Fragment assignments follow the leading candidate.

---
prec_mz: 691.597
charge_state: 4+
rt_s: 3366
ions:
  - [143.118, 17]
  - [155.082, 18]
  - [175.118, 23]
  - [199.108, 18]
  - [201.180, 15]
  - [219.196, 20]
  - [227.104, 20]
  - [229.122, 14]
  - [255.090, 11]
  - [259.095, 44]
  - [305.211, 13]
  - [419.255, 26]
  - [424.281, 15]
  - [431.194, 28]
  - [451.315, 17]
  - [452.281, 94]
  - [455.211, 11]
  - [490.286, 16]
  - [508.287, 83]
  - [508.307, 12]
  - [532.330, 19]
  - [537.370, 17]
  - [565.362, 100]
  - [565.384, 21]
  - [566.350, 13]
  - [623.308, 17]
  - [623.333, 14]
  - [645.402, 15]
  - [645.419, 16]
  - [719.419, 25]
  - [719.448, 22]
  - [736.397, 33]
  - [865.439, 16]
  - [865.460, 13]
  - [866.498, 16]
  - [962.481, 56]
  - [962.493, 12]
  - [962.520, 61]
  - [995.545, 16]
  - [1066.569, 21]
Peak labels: {"175.118": "y1", "508.287": "y4", "623.308": "y5", "736.397": "y6", "865.439": "y7", "962.493": "y8", "452.281": "b1", "565.362": "b2", "866.498": "b5", "995.545": "b6", "1066.569": "b7", "424.281": "a1", "537.370": "a2", "155.082": "int. PG", "199.108": "int. PE-CO", "227.104": "int. PE", "431.194": "int. PGFE", "455.211": "int. PELD", "305.211": "intact tag"}
Candidates:
1. [iTRAQ8plex]-FLPGFEAVEADSSFPELDYGIR (secure)
Intensity explained: 55%
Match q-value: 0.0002
Neutral mass: 2762.359 Da
Order not shown by the fragments: P3-F5, V8-F14, Y19-I21

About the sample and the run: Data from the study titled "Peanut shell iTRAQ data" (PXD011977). The sample material stems from Arachis hypogaea. Sample details: run type: fraction series; material: shell; extract: high-pH reversed-phase peptide fraction; itraq channels: mixed treatment conditions. The digest was prepared with trypsin. Run on TripleTOF 5600.